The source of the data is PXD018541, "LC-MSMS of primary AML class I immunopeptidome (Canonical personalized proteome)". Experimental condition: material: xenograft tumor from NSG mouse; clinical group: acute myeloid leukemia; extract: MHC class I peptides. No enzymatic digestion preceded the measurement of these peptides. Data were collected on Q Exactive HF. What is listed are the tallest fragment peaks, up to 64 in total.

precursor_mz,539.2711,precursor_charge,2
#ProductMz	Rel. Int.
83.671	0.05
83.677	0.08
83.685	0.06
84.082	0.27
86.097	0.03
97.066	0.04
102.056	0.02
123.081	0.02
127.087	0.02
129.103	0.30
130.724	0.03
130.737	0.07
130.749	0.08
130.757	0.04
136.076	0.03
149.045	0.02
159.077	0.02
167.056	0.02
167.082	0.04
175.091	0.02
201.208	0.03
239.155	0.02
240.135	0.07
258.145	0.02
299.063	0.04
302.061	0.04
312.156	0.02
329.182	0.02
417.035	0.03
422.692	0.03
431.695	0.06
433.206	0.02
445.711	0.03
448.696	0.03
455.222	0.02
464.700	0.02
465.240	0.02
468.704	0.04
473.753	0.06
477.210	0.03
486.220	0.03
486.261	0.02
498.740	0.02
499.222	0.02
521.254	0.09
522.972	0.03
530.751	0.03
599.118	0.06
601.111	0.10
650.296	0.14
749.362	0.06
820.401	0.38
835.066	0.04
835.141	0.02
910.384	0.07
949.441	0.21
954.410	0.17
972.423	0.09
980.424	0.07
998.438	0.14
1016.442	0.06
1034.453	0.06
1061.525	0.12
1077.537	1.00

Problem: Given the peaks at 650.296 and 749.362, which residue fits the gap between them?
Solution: The spacing comes out at 99.066. That corresponds to valine (V), residue mass 99.068.

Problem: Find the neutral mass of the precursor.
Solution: 1076.528 Da, from (m/z − 1.00728) × 2.

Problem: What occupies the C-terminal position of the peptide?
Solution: M (methionine).

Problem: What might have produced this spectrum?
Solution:
1. KEAVESQRM (99%)

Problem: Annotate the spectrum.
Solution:
521.254	y4
650.296	y5 +E
749.362	y6 +V
820.401	y7 +A
949.441	y8 +E
258.145	b2 +KE
329.182	b3 +A
240.135	b2-H2O
312.156	b3-NH3
1077.537	parent
84.082	imm. K-NH3
102.056	imm. E

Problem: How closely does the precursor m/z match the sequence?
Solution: Theoretical m/z = 539.2715, thus error = -0.7 ppm.

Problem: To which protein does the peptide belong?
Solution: Alpha-taxilin (TXLNA, P40222), residues 364 to 372.

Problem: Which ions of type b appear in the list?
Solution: b2 and b3.